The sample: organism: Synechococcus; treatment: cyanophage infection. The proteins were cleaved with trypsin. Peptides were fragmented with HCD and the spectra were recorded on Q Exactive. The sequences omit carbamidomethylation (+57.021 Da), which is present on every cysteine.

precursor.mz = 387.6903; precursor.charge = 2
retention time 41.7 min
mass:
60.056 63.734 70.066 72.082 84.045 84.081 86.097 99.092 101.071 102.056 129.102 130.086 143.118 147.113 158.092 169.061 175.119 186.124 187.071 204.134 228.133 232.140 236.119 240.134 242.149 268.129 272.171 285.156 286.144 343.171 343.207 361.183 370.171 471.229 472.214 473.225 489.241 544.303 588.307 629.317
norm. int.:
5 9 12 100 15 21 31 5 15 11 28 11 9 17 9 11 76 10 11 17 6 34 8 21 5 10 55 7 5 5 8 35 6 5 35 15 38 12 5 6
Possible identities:
#1 EGVQEGR (99%)
Modifications: none | Bond coverage: 5 of 6 | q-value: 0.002 | Neutral mass: 773.366 Da
Annotation: immonium V (72.082); immonium E-H2O (84.045); immonium Q (101.071); a1 (102.056); y1-NH3 (158.092); b2-H2O (169.061); y1 (175.119); b2 (187.071); internal VQ (228.133); y2 (232.140); y4-H2O++ (236.119); b3-H2O (268.129); internal GVQ (285.156); y3-H2O (343.171); y3 (361.183); y4-H2O (471.229); y4-NH3 (472.214); y4 (489.241); y5 (588.307)